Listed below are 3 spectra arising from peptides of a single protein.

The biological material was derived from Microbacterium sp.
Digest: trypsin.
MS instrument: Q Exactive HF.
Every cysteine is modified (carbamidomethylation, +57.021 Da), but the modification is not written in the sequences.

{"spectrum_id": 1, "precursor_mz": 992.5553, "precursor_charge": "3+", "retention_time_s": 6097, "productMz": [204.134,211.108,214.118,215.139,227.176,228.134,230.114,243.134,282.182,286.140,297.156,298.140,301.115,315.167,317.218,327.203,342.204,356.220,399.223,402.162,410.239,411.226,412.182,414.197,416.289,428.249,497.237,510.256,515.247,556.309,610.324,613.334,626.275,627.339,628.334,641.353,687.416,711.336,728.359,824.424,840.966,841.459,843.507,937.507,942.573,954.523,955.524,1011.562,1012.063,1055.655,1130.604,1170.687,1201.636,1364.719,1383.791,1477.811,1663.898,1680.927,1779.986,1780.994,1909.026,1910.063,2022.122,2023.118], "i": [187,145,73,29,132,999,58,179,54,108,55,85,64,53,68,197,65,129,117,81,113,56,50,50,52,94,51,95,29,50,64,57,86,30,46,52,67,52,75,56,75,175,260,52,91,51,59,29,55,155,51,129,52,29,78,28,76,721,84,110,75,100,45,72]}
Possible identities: {"LNVTQGDLIIEVPAENVDLVGVRDVIGK": "near certain, 99%"}
Ions assigned: 204.134 (y2), 317.218 (y3), 416.289 (y4), 687.416 (y6), 843.507 (y8), 942.573 (y9), 1055.655 (y10), 1170.687 (y11), 1383.791 (y13), 1680.927 (y16), 840.966 (y16++), 1779.986 (y17), 1909.026 (y18), 2022.122 (y19), 1011.562 (y19++), 228.134 (b2), 327.203 (b3), 428.249 (b4), 556.309 (b5), 613.334 (b6), 728.359 (b7), 954.523 (b9), 1663.898 (y16-NH3), 211.108 (b2-NH3), 410.239 (b4-H2O), 411.226 (b4-NH3), 711.336 (b7-NH3), 824.424 (b8-NH3), 937.507 (b9-NH3), 214.118 (int NV), 215.139 (int IE-CO), 227.176 (int LI), 230.114 (int TQ), 243.134 (int IE), 286.140 (int GDL), 297.156 (int NVT-H2O), 298.140 (int PAE), 301.115 (int QGD), 315.167 (int NVT), 342.204 (int DLI), 356.220 (int IIE), 399.223 (int GDLI), 402.162 (int TQGD), 412.182 (int PAEN), 414.197 (int QGDL), 626.275 (int PAENVD), 955.524 (b9 M+1), 1012.063 (y19++ M+1), 1780.994 (y17 M+1), 2023.118 (y19 M+1)

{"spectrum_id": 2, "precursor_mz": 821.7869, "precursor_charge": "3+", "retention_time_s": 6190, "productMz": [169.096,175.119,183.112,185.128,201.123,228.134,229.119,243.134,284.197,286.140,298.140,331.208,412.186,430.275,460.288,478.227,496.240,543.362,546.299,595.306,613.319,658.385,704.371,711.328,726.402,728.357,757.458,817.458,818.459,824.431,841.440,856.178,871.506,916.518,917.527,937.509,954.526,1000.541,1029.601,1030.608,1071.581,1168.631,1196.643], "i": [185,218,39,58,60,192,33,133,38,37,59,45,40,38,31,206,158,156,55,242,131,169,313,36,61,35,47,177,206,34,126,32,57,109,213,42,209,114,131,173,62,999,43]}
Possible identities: {"LNVTQGDLIIEVPAENVDLVGVR": "near certain, 99%"}
Ions assigned: 175.119 (y1), 331.208 (y3), 430.275 (y4), 543.362 (y5), 658.385 (y6), 757.458 (y7), 871.506 (y8), 1000.541 (y9), 1071.581 (y10), 1168.631 (y11), 228.134 (b2), 728.357 (b7), 841.440 (b8), 954.526 (b9), 1196.643 (b11), 711.328 (b7-NH3), 937.509 (b9-NH3), 169.096 (int PA), 183.112 (int VT-H2O), 201.123 (int VT), 229.119 (int DL), 243.134 (int IE), 286.140 (int GDL), 298.140 (int PAE)

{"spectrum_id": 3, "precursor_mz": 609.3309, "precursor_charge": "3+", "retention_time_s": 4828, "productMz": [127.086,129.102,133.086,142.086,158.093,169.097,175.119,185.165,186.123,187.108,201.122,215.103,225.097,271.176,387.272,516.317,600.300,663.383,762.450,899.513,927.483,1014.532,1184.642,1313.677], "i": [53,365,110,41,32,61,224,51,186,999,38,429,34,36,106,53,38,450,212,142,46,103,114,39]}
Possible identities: {"DVIGKEGLDHVFEVLR": "near certain, 99%"}
Ions assigned: 175.119 (y1), 387.272 (y3), 516.317 (y4), 663.383 (y5), 762.450 (y6), 899.513 (y7), 1014.532 (y8), 1184.642 (y10), 1313.677 (y11), 215.103 (b2), 927.483 (b9), 158.093 (y1-NH3), 271.176 (y2-NH3), 187.108 (a2), 186.123 (int GK)

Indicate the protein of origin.
CarD family transcriptional regulator (NMQ05_13695, A0ACD4B3E5, Microbacterium maritypicum).

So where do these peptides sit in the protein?
LNVTQGDLIIEVPAENVDLVGVR (37-59), LNVTQGDLIIEVPAENVDLVGVRDVIGK (37-64), DVIGKEGLDHVFEVLR (60-75).

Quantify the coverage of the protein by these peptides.
Sequence coverage is 24% (39 of 160 residues).